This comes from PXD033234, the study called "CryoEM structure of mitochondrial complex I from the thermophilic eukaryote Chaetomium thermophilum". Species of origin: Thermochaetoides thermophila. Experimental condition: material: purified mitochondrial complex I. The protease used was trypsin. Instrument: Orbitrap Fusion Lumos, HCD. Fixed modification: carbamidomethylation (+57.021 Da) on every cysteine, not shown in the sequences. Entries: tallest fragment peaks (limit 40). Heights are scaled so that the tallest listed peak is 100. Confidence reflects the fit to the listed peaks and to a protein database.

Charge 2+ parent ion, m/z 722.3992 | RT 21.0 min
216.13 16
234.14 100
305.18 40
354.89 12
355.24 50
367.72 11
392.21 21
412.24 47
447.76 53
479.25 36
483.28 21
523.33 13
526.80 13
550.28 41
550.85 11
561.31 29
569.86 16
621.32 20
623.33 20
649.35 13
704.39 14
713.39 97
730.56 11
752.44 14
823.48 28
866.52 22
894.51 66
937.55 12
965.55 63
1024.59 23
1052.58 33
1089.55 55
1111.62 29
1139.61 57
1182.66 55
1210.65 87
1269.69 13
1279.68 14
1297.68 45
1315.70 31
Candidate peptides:
1) VVRPATQAAASSASK, secure, 99%
Monoisotopic mass: 1442.7841 Da
Matched intensity: 93%
Bond coverage: 11 of 14
Species: Chaetomium thermophilum
Precursor neutral mass: 1442.784 Da
Peptide ends: one end was not made by the enzyme
Peak labels: 216.13 -> y2-H2O+; 234.14 -> y2+; 305.18 -> y3+; 355.24 -> b3+; 367.72 -> b7-H2O++; 392.21 -> y4+; 412.24 -> b8++; 447.76 -> b9++; 479.25 -> y5+; 483.28 -> b10++; 523.33 -> b5+; 526.80 -> b11++; 550.28 -> y6+; 561.31 -> b12-H2O++; 621.32 -> y7+; 623.33 -> y13++; 649.35 -> b14++; 713.39 -> parent-H2O++; 752.44 -> b7+; 823.48 -> b8+; 866.52 -> a9+; 894.51 -> b9+; 937.55 -> a10+; 965.55 -> b10+; 1024.59 -> a11+; 1052.58 -> b11+; 1089.55 -> y12+; 1111.62 -> a12+; 1139.61 -> b12+; 1182.66 -> a13+; 1210.65 -> b13+; 1269.69 -> a14+; 1279.68 -> b14-H2O+; 1297.68 -> b14+